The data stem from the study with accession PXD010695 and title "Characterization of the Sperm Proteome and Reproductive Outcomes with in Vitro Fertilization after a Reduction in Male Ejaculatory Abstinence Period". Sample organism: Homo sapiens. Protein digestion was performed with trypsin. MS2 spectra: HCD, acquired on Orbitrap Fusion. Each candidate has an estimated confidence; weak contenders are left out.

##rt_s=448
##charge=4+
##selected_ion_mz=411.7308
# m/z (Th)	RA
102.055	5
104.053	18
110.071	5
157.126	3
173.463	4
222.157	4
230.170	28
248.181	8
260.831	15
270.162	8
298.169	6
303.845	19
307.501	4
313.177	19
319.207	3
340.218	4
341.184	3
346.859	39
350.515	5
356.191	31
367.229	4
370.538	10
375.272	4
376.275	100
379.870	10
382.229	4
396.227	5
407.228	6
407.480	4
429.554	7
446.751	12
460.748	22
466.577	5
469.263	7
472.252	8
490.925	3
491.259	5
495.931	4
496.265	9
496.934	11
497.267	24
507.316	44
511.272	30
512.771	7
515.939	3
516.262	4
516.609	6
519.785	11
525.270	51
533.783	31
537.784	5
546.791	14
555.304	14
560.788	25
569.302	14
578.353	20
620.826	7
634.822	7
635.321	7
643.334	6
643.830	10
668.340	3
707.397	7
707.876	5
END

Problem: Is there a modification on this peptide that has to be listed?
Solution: Modified: yes (a TMT 6/10/11-plex tag on the N-terminus and a TMT 6/10/11-plex tag on K9).

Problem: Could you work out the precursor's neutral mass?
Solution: 1642.894 Da. Working: subtract the proton mass 1.00728 from the m/z, then multiply by 4.

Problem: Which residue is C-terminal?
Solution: Lysine [K].

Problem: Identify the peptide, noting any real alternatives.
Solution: (tmt)-HRREEEAMK(tmt) - 99%

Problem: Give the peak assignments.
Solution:
* 102.06 = E immonium
* 104.05 = M immonium
* 110.07 = H immonium
* 230.17 = whole tag
* 270.16 = b4+++
* 313.18 = b5+++
* 340.22 = b3++
* 356.19 = b6+++
* 367.23 = b1+
* 376.28 = y1+
* 379.87 = b7+++
* 396.23 = b4-NH3++
* 407.23 = prec-H2O++++
* 407.48 = prec-H2O++++ iso1
* 460.75 = b5-NH3++
* 469.26 = b5++
* 507.32 = y2+
* 525.27 = b6-NH3++
* 533.78 = b6++
* 560.79 = b7-NH3++
* 569.30 = b7++
* 578.35 = y3+
* 634.82 = b8++
* 635.32 = b8++ iso1
* 707.40 = y4+

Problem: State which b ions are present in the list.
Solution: b1, b3, b4, b5, b6, b7 and b8.

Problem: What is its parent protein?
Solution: 5'-deoxynucleotidase HDDC2 (HDDC2, Q7Z4H3), residues 99 to 107.

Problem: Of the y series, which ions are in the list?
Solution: y1, y2, y3 and y4.